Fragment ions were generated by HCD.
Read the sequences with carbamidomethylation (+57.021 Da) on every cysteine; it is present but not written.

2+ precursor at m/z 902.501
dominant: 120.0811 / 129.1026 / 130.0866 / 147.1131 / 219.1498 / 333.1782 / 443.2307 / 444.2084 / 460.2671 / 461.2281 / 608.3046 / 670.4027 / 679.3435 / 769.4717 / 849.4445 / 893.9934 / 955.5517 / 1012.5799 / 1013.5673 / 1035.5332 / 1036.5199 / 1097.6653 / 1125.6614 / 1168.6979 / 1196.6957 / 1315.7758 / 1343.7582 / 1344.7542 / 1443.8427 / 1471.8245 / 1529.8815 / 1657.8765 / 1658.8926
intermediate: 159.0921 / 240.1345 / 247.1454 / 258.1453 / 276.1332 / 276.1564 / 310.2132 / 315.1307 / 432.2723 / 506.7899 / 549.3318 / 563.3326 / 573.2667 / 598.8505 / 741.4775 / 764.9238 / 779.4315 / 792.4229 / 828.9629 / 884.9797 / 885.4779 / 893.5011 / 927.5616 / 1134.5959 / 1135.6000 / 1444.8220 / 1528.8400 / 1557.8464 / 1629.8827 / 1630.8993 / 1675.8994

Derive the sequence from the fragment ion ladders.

Precursor neutral mass is 1802.987 Da (m/z 902.501, charge state 2+).

y fragments, read from the C-terminus, starting with one water and one proton (19.018):
y1 147.1131: +128.0953 = K
y2 276.1564: +129.0433 = E
y3 333.1782: +57.0218 = G
y4 461.2281: +128.0499 = Q
y5 608.3046: +147.0765 = F
y6 679.3435: +71.0389 = A
y7 792.4229: +113.0794 = L/I
y8 849.4445: +57.0216 = G
y9 1035.5332: +186.0887 = W
y10 1134.5959: +99.0627 = V
y? 1557.8464: +423.2505 = an unassigned stretch
The whole peptide (MH+) lies 246.15 above the last y ion, matching maybe F + V; order not shown

Reading from the N-terminal end, the b series starts at a proton (1.007):
b2 247.1454: +246.1381 = maybe F + V; order not shown
b4 460.2671: +213.1217 = maybe G + R, or N + V; order not shown
b6 670.4027: +210.1356 = maybe L/I + P; order not shown
b7 769.4717: +99.0690 = V
b8 955.5517: +186.0800 = W
b9 1012.5799: +57.0282 = G
b10 1125.6614: +113.0815 = L/I
b11 1196.6957: +71.0343 = A
b12 1343.7582: +147.0625 = F
b13 1471.8245: +128.0663 = Q
b14 1528.8400: +57.0155 = G
b15 1657.8765: +129.0365 = E
Going from the last b ion to the whole peptide (MH+ minus water): 128.11 = K

Sequence with mass gaps: <gap 246.1381><gap 213.1217><gap 210.1356>VWGLAFQGEK. Mass does not tell L from I, so L stands for either.

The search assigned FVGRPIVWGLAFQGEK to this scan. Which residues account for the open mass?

246.1381 = FV (calculated 246.137)
213.1217 = GR (calculated 213.123)
210.1356 = PI (calculated 210.137)
Total: 1802.983 Da calculated, 1802.987 Da from the precursor.

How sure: 99%
Annotation: 147.1131: y1, 276.1564: y2, 333.1782: y3, 461.2281: y4, 608.3046: y5, 679.3435: y6, 792.4229: y7, 849.4445: y8, 1035.5332: y9, 1134.5959: y10, 1344.7542: y12, 1557.8464: y14, 779.4315: y14++, 828.9629: y15++, 247.1454: b2, 460.2671: b4, 670.4027: b6, 769.4717: b7, 955.5517: b8, 1012.5799: b9, 506.7899: b9++, 1125.6614: b10, 563.3326: b10++, 1196.6957: b11, 598.8505: b11++, 1343.7582: b12, 1471.8245: b13, 1528.8400: b14, 764.9238: b14++, 1657.8765: b15, 129.1026: y1-H2O, 130.0866: y1-NH3, 258.1453: y2-H2O, 443.2307: y4-H2O, 444.2084: y4-NH3, 219.1498: a2, 432.2723: a4, 741.4775: a7, 927.5616: a8, 1097.6653: a10, 1168.6979: a11, 1315.7758: a12, 1629.8827: a15, 893.5011: p-H2O++, 893.9934: p-NH3++, 276.1332: internal FQ, 310.2132: internal PIV, 315.1307: internal QGE, 120.0811: F immonium, 159.0921: W immonium, 1135.6000: y10 isotope, 1630.8993: a15 isotope, 1658.8926: b15 isotope